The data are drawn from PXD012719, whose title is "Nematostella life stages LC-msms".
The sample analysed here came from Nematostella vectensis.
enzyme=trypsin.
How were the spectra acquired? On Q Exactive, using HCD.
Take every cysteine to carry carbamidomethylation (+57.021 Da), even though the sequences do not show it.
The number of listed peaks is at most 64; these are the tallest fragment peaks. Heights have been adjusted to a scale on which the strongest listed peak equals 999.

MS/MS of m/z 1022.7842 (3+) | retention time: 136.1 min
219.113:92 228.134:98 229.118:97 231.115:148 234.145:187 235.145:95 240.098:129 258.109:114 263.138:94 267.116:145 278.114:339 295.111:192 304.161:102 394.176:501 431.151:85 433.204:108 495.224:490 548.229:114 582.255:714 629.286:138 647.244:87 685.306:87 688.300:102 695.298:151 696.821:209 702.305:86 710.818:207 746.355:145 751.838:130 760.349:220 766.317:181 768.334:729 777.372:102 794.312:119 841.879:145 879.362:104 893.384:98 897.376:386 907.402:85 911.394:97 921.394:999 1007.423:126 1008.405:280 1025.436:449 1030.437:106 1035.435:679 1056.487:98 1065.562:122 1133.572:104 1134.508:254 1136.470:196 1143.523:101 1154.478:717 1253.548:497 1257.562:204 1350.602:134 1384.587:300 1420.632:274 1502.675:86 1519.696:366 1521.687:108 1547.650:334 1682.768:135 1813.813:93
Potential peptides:
* YNLGIGDHWSNYVYMVEQEWSTCSK 0.99
Precursor mass error: -0.5 ppm
Bonds covered: 16 of 24
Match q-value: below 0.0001
Protein match: Uncharacterized protein (NEMVEDRAFT_v1g208719, A7S971)
Location: 102-126
Residues whose order the peaks leave open: Y1-N2, L3-W9, S24-K25
Marked peaks:
ion	m/z
int(NL)	228.134
int(VE)	229.118
int(MV)	231.115
y2	234.145
int(YV-CO)	235.145
int(EQ-H2O)	240.098
int(EQ)	258.109
int(YV)	263.138
int(YM-CO)	267.116
b2	278.114
int(YM)	295.111
y3	394.176
y4	495.224
y5	582.255
b11^2	629.286
b12-NH3^2	702.305
b12^2	710.818
b13-NH3^2	751.838
b13^2	760.349
y6	768.334
b14^2	841.879
y7-H2O	879.362
y7	897.376
b15^2	907.402
y8-H2O	1007.423
y8-NH3	1008.405
y8	1025.436
b9	1056.487
y9-H2O	1136.470
b10	1143.523
y9	1154.478
y10	1253.548
b11	1257.562
y11	1384.587
b12	1420.632
b13-NH3	1502.675
b13	1519.696
y12	1547.650
b14	1682.768
b15	1813.813